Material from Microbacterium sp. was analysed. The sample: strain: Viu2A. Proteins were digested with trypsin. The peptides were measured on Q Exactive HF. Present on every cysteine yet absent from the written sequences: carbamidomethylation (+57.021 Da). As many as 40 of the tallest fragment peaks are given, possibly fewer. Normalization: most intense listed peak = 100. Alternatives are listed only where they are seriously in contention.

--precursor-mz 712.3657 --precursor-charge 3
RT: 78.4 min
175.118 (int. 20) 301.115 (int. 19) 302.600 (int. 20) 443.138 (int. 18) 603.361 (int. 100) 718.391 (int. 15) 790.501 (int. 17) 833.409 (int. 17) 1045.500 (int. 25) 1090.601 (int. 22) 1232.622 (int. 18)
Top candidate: ANDPGVRPVIAPDDDPAFLR (prob. 0.90)
Modified residues: none
Precursor mass error: -2.5 ppm
Cleavages seen: 6 of 19
Annotated peaks:
175.118 (int. 20)(y1) 301.115 (int. 19)(b3) 302.600 (int. 20)(unknown) 443.138 (int. 18)(int. PDDD) 603.361 (int. 100)(y5) 718.391 (int. 15)(y6) 790.501 (int. 17)(unknown) 833.409 (int. 17)(y7) 1045.500 (int. 25)(y9) 1090.601 (int. 22)(b11) 1232.622 (int. 18)(unknown)